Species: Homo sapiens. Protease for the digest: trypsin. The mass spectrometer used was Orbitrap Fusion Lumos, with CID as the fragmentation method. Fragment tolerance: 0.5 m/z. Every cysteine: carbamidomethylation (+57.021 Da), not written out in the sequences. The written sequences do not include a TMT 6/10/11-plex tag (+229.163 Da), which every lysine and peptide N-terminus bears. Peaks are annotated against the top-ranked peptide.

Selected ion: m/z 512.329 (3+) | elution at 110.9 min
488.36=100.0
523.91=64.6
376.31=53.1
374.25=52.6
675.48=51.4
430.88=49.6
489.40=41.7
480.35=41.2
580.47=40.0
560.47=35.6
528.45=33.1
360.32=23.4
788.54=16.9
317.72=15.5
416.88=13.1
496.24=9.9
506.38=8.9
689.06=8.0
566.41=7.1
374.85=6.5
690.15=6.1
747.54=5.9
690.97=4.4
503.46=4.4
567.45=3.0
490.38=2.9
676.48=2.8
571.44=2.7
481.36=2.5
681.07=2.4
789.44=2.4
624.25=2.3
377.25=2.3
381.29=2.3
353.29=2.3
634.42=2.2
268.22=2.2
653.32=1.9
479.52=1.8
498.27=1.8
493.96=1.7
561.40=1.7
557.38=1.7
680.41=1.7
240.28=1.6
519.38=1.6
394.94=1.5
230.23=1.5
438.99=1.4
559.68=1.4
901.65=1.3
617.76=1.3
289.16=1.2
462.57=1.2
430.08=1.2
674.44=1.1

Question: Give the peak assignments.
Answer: 376.31 y1, 489.40 y2, 560.47 y3, 675.48 y4, 788.54 y5, 901.65 y6, 528.45 y8++, 480.35 b2, 634.42 b4, 317.72 b4++, 747.54 b5, 374.25 b5++, 430.88 b6++, 488.36 b7++, 523.91 b8++, 580.47 b9++, 571.44 b9-H2O++, 506.38 p-H2O+++, 377.25 y1 iso1, 481.36 b2 iso1, 490.38 y2 iso1, 561.40 y3 iso1, 676.48 y4 iso1, 789.44 y5 iso1

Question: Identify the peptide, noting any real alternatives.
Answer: LHPGIIDAIK, probability 99%

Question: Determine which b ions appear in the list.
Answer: b2, b4, b5, b6, b7, b8 and b9.

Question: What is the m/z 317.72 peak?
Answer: m/z 317.72 represents b4++, namely the first 4 residues (LHPG), charge 2+.

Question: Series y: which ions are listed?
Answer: y1, y2, y3, y4, y5, y6 and y8.

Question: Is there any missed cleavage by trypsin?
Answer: Count: 0.